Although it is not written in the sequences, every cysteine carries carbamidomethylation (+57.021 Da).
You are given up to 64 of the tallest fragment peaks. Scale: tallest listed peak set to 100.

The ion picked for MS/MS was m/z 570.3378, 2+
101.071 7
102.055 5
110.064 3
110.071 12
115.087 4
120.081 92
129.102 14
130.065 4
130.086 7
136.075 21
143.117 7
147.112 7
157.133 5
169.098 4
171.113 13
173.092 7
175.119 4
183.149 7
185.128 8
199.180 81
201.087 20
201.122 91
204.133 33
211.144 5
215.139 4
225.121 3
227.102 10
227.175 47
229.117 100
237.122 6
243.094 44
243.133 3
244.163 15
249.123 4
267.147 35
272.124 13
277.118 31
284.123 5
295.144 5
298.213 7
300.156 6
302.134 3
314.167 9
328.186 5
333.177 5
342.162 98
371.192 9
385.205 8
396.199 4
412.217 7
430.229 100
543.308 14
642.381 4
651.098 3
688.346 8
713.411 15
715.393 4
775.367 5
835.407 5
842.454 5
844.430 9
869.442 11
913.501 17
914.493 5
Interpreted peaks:
  147.112 y1 +K
  204.133 y2 +G
  333.177 y3 +E
  430.229 y4 +P
  543.308 y5 +L
  642.381 y6 +V
  713.411 y7 +A
  842.454 y8 +E
  913.501 y9 +A
  227.175 b2 +LL
  298.213 b3 +A
  129.102 y1-H2O
  130.086 y1-NH3
  412.217 y4-H2O
  199.180 a2
  272.124 internal-AEA
  284.123 internal-PEG
  300.156 internal-EAV
  371.192 internal-AEAV
  385.205 internal-LAEA
  102.055 Imm-E
Match: LLAEAVLPEGK
Estimated probability: 99%
Other candidates: none
Mods: none
Theoretical neutral mass: 1138.6598 Da
Error: +1.1 ppm
Intensity explained: 36%
Backbone bonds with an ion: 9 of 10
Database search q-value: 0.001
Precursor neutral mass: 1138.661 Da
Residues whose order the peaks leave open: none

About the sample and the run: Proteins were subjected to digestion with trypsin. These spectra were measured on Q Exactive. Multiply charged fragments may be listed at their singly charged m/z, since the data were charge-deconvoluted.